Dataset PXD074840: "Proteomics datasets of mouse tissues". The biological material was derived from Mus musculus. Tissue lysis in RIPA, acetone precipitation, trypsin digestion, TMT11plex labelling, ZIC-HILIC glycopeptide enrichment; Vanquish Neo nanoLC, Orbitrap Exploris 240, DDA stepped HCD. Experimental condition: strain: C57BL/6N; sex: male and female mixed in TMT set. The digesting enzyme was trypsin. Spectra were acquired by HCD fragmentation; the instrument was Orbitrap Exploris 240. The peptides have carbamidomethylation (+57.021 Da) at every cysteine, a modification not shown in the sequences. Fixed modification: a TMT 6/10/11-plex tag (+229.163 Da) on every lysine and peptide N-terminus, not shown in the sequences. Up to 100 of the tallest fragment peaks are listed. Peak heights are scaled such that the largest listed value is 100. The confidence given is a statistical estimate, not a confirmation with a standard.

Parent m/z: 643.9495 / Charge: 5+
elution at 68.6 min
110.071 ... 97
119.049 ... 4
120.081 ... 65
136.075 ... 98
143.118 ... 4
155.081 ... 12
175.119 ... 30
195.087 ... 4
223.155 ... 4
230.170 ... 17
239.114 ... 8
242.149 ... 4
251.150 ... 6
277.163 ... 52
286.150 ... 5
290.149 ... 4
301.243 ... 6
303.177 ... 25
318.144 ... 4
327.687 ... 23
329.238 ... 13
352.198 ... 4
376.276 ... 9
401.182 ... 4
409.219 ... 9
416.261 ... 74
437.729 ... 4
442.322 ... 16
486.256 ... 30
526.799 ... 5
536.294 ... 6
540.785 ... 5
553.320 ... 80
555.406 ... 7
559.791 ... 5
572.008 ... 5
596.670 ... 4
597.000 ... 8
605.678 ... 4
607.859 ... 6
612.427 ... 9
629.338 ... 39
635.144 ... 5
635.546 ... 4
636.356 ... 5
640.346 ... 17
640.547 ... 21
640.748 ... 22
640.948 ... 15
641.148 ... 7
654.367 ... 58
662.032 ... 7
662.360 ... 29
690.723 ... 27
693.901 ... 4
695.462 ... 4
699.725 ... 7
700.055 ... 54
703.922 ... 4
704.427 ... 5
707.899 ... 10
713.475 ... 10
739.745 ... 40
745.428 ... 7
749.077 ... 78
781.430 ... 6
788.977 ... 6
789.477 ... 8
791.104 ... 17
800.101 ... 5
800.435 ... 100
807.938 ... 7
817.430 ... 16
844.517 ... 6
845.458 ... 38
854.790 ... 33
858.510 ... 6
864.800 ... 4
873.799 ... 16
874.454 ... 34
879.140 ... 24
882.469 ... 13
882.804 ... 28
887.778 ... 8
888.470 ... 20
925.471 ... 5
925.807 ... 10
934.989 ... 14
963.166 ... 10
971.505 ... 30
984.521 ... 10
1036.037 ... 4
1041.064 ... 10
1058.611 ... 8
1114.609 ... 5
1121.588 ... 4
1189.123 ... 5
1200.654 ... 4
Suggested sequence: VLIGTMVDRAEAERDVLFPGYTHLQR, probability 99%
Precursor error: -0.4 ppm; Backbone bonds with an ion: 21 of 25; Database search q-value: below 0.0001; Order not shown by the fragments: V7-D8, A10-E11, A12-E13, R14-D15
Ions assigned: b20(3+) 800.44; Imm-Y 136.08; Imm-H 110.07; y4 553.32; b18(3+) 749.08; y3 416.26; Imm-F 120.08; y5 654.37; b17(3+) 700.06; y4(2+) 277.16; b15(3+) 629.34; y7 874.45; b21(3+) 854.79; y8(2+) 486.26; y1 175.12; y8 971.51; b16(3+) 662.36; y2 303.18; y5(2+) 327.69; p-17(5+) iso1 640.75; p-17(5+) 640.55; b22(3+) 888.47; cleaved tag 230.17; p-18(5+) 640.35; b2 442.32; y6 817.43; p-17(5+) iso2 640.95; b15-17(2+) 934.99; b1 329.24; internal PG 155.08; y25(3+) 963.17; b11(2+) 707.90; b16-17(2+) 984.52; b17-17(2+) 1041.06; y24(3+) iso1 925.81; b5 713.48; y6(2+) 409.22; b4 612.43; internal TH 239.11; y23(3+) 887.78; b8 1058.61; p-17(5+) iso3 641.15; b13(2+) 807.94; b3 555.41; internal HL 251.15; a1 301.24; b19(3+) 781.43; b6 844.52; b9(2+) 607.86; y4-17 536.29; y5-18 636.36; b18-17(2+) 1114.61; y24(3+) 925.47; y9(2+) 559.79; y2-17 286.15; y7(2+) 437.73; internal LQ 242.15; internal PGY 318.14; b5-18 695.46; internal THL 352.20; internal HL-28 223.16